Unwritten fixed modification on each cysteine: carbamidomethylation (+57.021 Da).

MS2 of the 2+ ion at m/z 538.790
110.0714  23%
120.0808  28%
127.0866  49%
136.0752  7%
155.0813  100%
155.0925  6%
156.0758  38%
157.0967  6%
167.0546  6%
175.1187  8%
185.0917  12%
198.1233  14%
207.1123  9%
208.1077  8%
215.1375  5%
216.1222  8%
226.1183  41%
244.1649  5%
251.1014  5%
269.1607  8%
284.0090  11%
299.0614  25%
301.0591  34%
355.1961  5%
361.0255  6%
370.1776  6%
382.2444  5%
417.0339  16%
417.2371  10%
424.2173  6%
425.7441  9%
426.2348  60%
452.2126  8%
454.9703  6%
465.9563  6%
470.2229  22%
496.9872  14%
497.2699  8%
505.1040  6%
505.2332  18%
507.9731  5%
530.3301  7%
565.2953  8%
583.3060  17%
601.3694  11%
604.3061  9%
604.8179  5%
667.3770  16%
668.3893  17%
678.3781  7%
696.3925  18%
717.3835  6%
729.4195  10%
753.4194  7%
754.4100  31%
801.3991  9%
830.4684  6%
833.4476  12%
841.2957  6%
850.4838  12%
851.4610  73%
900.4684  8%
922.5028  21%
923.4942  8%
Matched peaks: 156.0758 y1+, 269.1607 y2+, 382.2444 y3+, 497.2699 y4+, 667.3770 y6+, 754.4100 y7+, 851.4610 y8+, 426.2348 y8++, 922.5028 y9+, 155.0813 b2+, 226.1183 b3+, 833.4476 y8-H2O+, 208.1077 b3-H2O+, 127.0866 a2+, 198.1233 a3+, 157.0967 int. PS-CO, 185.0917 int. PS, 355.1961 int. PSGL, 470.2229 int. PSGLD, 583.3060 int. PSGLDL, 110.0714 immonium H
Likeliest peptide: GPAPSGLDLLH - firm, 99%
Mods: none; Explained intensity: 57%; From protein: Zinc transporter ZIP5 (SLC39A5, Q6ZMH5); Protein positions: 131-141; Protein's organism: Homo sapiens; Stretches of unproven order: G1-P2, G6-L7

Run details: Species of origin: Homo sapiens. The method of fragmentation was HCD.